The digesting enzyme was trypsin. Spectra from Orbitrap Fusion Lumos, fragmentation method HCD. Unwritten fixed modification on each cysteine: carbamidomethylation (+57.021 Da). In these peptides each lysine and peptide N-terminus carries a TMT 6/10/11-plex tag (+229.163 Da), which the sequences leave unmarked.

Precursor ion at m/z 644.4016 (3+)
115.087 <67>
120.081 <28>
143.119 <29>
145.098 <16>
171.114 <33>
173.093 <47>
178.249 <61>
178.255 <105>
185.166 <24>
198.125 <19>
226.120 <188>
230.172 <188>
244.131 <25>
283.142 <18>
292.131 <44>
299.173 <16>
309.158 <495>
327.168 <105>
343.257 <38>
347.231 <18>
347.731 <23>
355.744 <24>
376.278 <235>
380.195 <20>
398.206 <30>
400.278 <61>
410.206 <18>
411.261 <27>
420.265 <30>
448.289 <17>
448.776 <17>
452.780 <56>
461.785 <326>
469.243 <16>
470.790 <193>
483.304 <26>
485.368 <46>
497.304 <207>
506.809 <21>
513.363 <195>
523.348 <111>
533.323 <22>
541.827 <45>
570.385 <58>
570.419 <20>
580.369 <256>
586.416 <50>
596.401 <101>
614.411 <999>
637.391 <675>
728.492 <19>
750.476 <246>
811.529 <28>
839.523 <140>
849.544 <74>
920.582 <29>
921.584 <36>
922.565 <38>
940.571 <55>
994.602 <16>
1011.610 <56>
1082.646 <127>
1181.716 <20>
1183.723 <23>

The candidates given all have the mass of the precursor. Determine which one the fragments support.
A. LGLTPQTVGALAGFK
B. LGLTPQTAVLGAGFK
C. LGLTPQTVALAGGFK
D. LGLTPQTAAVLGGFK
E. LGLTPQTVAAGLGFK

LGLTPQTAAVLGGFK, choice D.

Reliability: almost certain, 99%
Fragment ions: [(120.08, "immonium F"), (143.12, "internal GL-CO"), (145.10, "internal TA-CO"), (171.11, "internal GL"), (173.09, "internal TA"), (198.13, "internal PQ-CO"), (226.12, "internal PQ"), (230.17, "intact tag"), (244.13, "internal TAA"), (309.16, "internal TPQ-H2O"), (327.17, "internal TPQ"), (343.26, "b(1)"), (376.28, "y(1)"), (398.21, "internal PQTA"), (400.28, "b(2)"), (469.24, "internal PQTAA"), (485.37, "a(3)"), (513.36, "b(3)"), (523.35, "y(2)"), (580.37, "y(3)"), (586.42, "a(4)"), (596.40, "b(4)-H2O"), (614.41, "b(4)"), (637.39, "y(4)"), (750.48, "y(5)"), (811.53, "a(6)"), (839.52, "b(6)"), (849.54, "y(6)"), (920.58, "y(7)"), (922.57, "b(7)-H2O"), (940.57, "b(7)"), (1011.61, "b(8)"), (1082.65, "b(9)"), (1181.72, "b(10)")]